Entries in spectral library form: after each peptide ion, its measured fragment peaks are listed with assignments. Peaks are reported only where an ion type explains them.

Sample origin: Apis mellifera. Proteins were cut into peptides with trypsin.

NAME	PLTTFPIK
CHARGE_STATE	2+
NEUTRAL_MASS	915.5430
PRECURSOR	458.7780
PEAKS
70.067 <100> = imm. P, 84.081 <13> = imm. K-NH3, 86.099 <24> = imm. L/I, 120.081 <13> = imm. F,
121.083 <3> = imm. F 13C, 129.101 <9> = y1-H2O, 147.113 <16> = y1, 183.148 <77> = a2,
197.129 <2> = LT-H2O internal, 203.104 <6> = TT internal, 211.145 <17> = b2, 215.142 <3> = LT internal,
245.129 <4> = FP internal, 249.125 <2> = TF internal, 260.199 <3> = y2, 312.193 <3> = b3,
357.252 <32> = y3, 385.246 <4> = a4, 395.228 <3> = b4-H2O, 413.247 <3> = b4,
504.316 <3> = y4, 560.309 <2> = b5, 706.420 <13> = y6, 819.490 <9> = y7
Chance of being right: 0.99

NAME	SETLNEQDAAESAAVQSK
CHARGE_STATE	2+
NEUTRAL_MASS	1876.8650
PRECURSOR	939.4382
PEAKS
189.089 <39> = a2, 217.081 <67> = b2, 234.137 <62> = y2, 244.094 <31> = NE internal,
299.167 <18> = AVQ internal, 300.118 <81> = b3-H2O, 318.131 <93> = b3, 319.128 <12> = b3 13C,
329.179 <30> = TLN internal, 344.195 <53> = y3-H2O, 345.176 <37> = y3-NH3, 362.204 <74> = y3,
413.205 <36> = b4-H2O, 458.221 <24> = ETLN internal, 461.273 <71> = y4, 487.169 <18> = NEQD internal,
527.235 <13> = b5-H2O, 528.221 <30> = b5-NH3, 532.306 <66> = y5, 603.328 <30> = y6,
656.278 <14> = b6-H2O, 657.282 <30> = b6-NH3, 674.288 <17> = b6, 690.373 <100> = y7,
715.335 <16> = y14-H2O++, 724.327 <13> = y14++, 819.417 <53> = y8, 890.444 <36> = y9,
899.368 <17> = b8-H2O, 961.487 <41> = y10, 1076.510 <51> = y11, 1204.589 <19> = y12,
1333.619 <27> = y13, 1447.657 <44> = y14, 1448.679 <12> = y14 13C
Chance of being right: 0.99

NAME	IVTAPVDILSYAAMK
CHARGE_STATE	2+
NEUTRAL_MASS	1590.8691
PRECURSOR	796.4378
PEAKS
70.068 <15> = imm. P, 86.097 <100> = imm. L/I, 136.079 <16> = imm. Y, 145.097 <19> = TA-CO internal,
147.116 <14> = y1, 155.085 <31> = TA-H2O internal, 169.096 <25> = AP internal, 173.094 <25> = TA internal,
185.167 <60> = a2, 213.157 <45> = b2, 296.198 <69> = b3-H2O, 314.210 <20> = b3,
367.245 <24> = b4-H2O, 477.267 <13> = ILSY internal, 583.302 <16> = y5, 670.326 <26> = y6,
783.410 <37> = y7, 1011.506 <13> = y9, 1207.633 <55> = y11, 1278.686 <14> = y12,
1379.741 <12> = y13
Chance of being right: 0.99

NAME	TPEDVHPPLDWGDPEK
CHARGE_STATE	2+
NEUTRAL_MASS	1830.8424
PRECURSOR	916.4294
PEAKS
70.065 <13> = imm. P, 110.071 <24> = imm. H, 129.102 <10> = y1-H2O, 147.110 <16> = y1,
171.112 <5> = a2, 199.109 <6> = b2, 227.106 <21> = PE internal, 310.137 <6> = b3-H2O,
342.127 <22> = PED internal, 355.193 <7> = y3-H2O, 373.207 <100> = y3, 423.217 <9> = PPLD internal,
443.179 <35> = b4, 470.224 <5> = y4-H2O, 488.247 <7> = y4, 514.251 <26> = a5,
524.235 <9> = b5-H2O, 542.235 <30> = b5, 545.253 <6> = y5, 577.287 <12> = y10++,
578.260 <8> = PEDVH internal, 609.310 <6> = PPLDW internal, 645.817 <10> = y11++, 661.293 <40> = b6-H2O,
679.300 <54> = b6, 695.355 <6> = y12++, 730.322 <5> = b13++, 731.336 <40> = y6,
907.417 <12> = prec-H2O++, 1056.483 <13> = y9, 1057.470 <8> = y9 13C, 1101.524 <15> = b10,
1135.551 <9> = y10-H2O, 1153.554 <91> = y10, 1290.610 <13> = y11, 1459.656 <9> = b13
Chance of being right: 0.99

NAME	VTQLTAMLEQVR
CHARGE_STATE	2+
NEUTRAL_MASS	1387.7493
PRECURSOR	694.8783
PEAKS
86.096 <25> = imm. L/I, 101.072 <92> = imm. Q, 175.115 <21> = y1, 257.151 <20> = y2-NH3,
311.177 <34> = b3-H2O, 343.196 <22> = TQL internal, 379.191 <17> = y6-H2O++, 385.211 <11> = y3-NH3,
402.243 <18> = y3, 417.217 <14> = LTAM internal, 585.811 <21> = y10-H2O++, 596.333 <10> = b6-H2O,
644.383 <18> = y5, 775.394 <40> = y6, 846.452 <39> = y7, 858.446 <15> = b8,
947.491 <100> = y8, 1060.612 <35> = y9, 1188.671 <11> = y10
Chance of being right: 0.99